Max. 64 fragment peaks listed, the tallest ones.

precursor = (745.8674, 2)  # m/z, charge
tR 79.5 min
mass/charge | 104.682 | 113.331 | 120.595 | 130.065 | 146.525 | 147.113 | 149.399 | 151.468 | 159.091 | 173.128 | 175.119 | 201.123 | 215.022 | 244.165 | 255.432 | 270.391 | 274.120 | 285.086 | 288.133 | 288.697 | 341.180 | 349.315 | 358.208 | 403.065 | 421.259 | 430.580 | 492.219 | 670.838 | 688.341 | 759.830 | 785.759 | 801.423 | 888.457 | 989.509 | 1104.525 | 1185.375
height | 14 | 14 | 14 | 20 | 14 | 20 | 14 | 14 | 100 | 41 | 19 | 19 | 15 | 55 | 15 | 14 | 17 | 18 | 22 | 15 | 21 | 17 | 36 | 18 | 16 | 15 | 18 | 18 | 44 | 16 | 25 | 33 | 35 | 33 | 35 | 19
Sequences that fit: {"VTWDTSLC[Carbamidomethyl]AVNPK": "99%"}
Error: -2.2 ppm
Share of listed intensity explained: 59%
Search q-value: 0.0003
From protein: Coronin (CORO1B, A0A671WEQ8)
Position in protein: 65-77
Species: Sparus aurata
Neutral mass: 1489.720 Da
Order taken from the database: V1-T2, C8-V10
Fragment matches:
147.113,y1
244.165,y2
358.208,y3
688.341,y6
801.423,y7
888.457,y8
989.509,y9
1104.525,y10
201.123,b2
341.180,y3-NH3
173.128,a2
274.120,int LC[Carbamidomethyl]
288.133,int TW
159.091,imm W

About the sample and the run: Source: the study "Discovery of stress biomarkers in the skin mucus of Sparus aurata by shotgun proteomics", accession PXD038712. Organism(s): Sparus aurata. Sample conditions: material: skin mucus; treatment: hypoxia. Protein digestion was performed with trypsin. The mass spectrometer was Q Exactive.